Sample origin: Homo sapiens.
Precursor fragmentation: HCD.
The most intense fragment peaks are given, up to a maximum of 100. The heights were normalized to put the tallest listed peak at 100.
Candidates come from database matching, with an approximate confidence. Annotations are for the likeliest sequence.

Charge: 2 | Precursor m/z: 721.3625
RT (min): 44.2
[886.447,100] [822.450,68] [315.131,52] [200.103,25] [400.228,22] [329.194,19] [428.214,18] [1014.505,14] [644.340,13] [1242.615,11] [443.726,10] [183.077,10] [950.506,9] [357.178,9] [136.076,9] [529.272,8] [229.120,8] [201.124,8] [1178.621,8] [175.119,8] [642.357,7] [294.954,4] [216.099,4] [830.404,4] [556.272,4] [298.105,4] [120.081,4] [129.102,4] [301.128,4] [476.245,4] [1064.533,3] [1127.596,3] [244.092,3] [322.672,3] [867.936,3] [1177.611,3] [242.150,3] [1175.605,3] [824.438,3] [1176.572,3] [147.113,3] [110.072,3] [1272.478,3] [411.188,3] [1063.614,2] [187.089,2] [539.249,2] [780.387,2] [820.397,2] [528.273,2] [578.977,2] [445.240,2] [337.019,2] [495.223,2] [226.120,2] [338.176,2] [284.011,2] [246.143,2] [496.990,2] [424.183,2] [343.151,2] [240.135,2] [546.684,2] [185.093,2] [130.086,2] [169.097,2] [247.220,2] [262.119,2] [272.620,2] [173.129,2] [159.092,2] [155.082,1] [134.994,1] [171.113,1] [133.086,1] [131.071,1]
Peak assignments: 175.119 [y1 +R], 329.194 [y3 +PG], 400.228 [y4 +A], 529.272 [y5 +E], 642.357 [y6 +L], 886.447 [y8 +PM(+15.99)], 443.726 [y8^2], 1014.505 [y9 +Q], 1127.596 [y10 +L], 1242.615 [y11 +D], 200.103 [b2 +AQ], 315.131 [b3 +D], 428.214 [b4 +L], 556.272 [b5 +Q], 822.450 [y8-64], 950.506 [y9-64], 1178.621 [y11-64], 183.077 [b2-17], 298.105 [b3-17], 411.188 [b4-17], 539.249 [b5-17], 155.082 [PG internal], 169.097 [AP internal], 201.124 [DL-28 internal], 216.099 [QD-28 internal], 226.120 [QP internal], 229.120 [DL internal], 242.150 [LQ internal], 244.092 [QD internal], 357.178 [QDL internal]
Suggested sequence: AQDLQPM(+15.99)LEAPGR - very high, 99%
Modified residues: oxidation on M7 | Calculated monoisotopic mass: 1440.7031 Da | Intensity explained: 77% | Backbone bonds with an ion: 9 of 12 | From protein: Junctophilin-4 (JPH4, Q96JJ6) | Position in protein: 413-425 | Residues the ladder does not order: A1-Q2, P6-M7, P11-G12